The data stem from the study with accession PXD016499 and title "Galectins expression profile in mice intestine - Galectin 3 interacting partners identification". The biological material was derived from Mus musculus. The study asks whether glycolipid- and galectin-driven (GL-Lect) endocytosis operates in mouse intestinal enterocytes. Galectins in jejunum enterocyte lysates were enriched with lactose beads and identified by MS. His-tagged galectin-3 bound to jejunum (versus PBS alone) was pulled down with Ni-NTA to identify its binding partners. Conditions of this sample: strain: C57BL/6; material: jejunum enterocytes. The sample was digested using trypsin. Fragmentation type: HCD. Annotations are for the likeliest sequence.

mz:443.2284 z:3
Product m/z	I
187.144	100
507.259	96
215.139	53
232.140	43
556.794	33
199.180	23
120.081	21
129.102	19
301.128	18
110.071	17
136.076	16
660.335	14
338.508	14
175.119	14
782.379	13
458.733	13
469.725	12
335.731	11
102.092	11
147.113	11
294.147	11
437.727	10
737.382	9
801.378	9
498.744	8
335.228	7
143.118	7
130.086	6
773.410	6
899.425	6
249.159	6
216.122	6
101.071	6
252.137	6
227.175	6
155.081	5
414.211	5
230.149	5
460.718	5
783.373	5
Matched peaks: 199.180 a2; 120.081 Imm-F; 129.102 y1-H2O; 110.071 Imm-H; 136.076 Imm-Y; 469.725 y8 2+; 147.113 y1; 294.147 y2; 437.727 y8-CH4SO 2+; 737.382 y7-CH4SO; 801.378 y7; 130.086 y1-NH3; 227.175 b2; 414.211 internal LYH; 230.149 y2-CH4SO; 460.718 y8-H2O 2+; 783.373 y7-H2O
Top candidate: ILYHSSFSVM(ox)K (confidence 0.99)
Molecular formula: C61H94N14O17S; Calculated mass: 1326.6642 Da; Error: -0.6 ppm; Backbone bonds with an ion: 5 of 10; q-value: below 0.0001; Species: Mus musculus